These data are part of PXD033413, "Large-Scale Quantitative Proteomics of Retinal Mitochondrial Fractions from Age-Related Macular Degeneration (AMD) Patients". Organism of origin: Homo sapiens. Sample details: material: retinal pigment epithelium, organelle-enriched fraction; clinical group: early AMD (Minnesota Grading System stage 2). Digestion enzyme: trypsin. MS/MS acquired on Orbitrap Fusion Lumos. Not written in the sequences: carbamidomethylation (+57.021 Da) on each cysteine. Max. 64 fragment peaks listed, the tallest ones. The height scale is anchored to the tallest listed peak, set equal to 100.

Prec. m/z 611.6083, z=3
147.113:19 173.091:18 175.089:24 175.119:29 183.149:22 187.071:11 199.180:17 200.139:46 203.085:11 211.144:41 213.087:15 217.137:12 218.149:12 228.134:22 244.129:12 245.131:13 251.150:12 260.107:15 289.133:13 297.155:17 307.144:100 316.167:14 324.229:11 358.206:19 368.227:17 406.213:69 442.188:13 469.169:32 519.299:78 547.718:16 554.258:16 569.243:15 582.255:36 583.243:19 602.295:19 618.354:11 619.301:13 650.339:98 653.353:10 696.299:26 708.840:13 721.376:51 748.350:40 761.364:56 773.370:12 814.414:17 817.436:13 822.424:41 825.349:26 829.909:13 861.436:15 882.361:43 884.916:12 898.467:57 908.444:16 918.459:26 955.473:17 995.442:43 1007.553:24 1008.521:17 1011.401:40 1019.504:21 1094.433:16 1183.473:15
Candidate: S[Formyl]SEHINEGETAMLVCK
ID confidence: tentative
Could also be: SS[Formyl]EHINEGETAMLVCK (tentative); [Formyl]-SSEHINEGETAMLVCK (doubtful)
Positional isomers that this scan does not fully resolve.
Protein: Basigin (BSG, P35613); Position in protein: 228-243; Precursor neutral mass: 1831.803 Da
Marked peaks for the leading candidate: 147.113 (y1), 173.091 (int. TA), 175.089 (int. AM-CO), 187.071 (int. EG), 200.139 (int. IN-CO), 203.085 (int. AM), 217.137 (int. ML-CO), 228.134 (int. IN), 245.131 (int. ML), 251.150 (int. HI), 260.107 (int. VC), 289.133 (y2-H2O), 307.144 (y2), 316.167 (int. AML), 406.213 (y3), 469.169 (b4), 519.299 (y4), 547.718 (b10-H2O^2+), 554.258 (a5), 582.255 (b5), 583.243 (b11-H2O^2+), 650.339 (y5), 696.299 (b6), 721.376 (y6), 822.424 (y7), 825.349 (b7), 882.361 (b8), 1011.401 (b9), 1094.433 (b10-H2O)